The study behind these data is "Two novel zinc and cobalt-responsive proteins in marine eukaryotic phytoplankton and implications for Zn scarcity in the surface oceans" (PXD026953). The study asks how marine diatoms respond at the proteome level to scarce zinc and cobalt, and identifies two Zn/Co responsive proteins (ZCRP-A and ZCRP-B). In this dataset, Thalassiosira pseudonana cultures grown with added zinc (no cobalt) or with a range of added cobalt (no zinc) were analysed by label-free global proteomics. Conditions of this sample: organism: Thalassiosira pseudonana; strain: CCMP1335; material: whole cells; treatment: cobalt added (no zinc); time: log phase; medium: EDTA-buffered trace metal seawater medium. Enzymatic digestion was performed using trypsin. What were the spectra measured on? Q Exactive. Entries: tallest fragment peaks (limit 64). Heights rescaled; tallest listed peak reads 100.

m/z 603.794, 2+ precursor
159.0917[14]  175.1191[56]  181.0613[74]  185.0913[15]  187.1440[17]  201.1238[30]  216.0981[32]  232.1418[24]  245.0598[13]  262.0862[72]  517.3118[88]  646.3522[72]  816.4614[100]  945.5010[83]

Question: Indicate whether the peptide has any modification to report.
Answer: Yes, the following: oxidation on M2.

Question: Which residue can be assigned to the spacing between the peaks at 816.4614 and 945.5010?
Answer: It works out to 129.0396, which fits glutamate (E) (residue mass 129.0426).

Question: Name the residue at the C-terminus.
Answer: Residue: arginine (R).

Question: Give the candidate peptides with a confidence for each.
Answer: NM[Oxidation]EGLEGATIR
Confidence: almost certain
Alternatives: none

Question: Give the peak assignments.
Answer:
mz,ion
816.4614,y8
517.3118,y5
945.5010,y9
262.0862,b2
646.3522,y6
175.1191,y1
245.0598,b2-NH3

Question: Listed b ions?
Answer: b2.

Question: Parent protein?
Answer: CCT-theta (THAPSDRAFT_28682, B8C655, Thalassiosira pseudonana), residues 22 to 32.